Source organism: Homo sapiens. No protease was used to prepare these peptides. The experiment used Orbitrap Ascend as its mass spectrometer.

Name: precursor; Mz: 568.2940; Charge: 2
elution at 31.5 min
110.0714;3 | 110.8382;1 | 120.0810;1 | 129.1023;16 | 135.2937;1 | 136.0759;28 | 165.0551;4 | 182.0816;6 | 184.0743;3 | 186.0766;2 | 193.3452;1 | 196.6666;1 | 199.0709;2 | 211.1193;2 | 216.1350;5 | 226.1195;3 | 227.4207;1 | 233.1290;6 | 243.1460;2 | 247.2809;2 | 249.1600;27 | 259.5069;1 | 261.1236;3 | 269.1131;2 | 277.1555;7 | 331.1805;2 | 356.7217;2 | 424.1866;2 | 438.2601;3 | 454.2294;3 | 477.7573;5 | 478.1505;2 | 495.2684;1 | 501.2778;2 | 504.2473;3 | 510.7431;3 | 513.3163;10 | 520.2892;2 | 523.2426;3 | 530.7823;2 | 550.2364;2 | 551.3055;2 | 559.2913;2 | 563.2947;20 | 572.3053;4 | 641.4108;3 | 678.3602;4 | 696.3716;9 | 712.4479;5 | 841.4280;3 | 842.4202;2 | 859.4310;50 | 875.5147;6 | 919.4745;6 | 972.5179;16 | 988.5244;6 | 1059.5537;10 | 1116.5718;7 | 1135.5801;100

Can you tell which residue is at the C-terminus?
Tyrosine, i.e. Y.

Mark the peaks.
y1: 182.0816
y2: 269.1131
y4: 454.2294
y6: 696.3716
y7: 859.4310
y8: 972.5179
b2: 277.1555
b8^2+: 477.7573
y6-H2O: 678.3602
y7-H2O: 841.4280
a2: 249.1600
precursor-H2O^2+: 559.2913
precursor: 1135.5801
Y immonium: 136.0759

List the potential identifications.
YLYKNKGSY (prob. 0.99)

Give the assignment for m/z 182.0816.
m/z 182.0816 is assigned as y1, that is, the last residue (Y), charge 1+.

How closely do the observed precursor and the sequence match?
With a calculated m/z of 568.2928, the error comes to +2.2 ppm.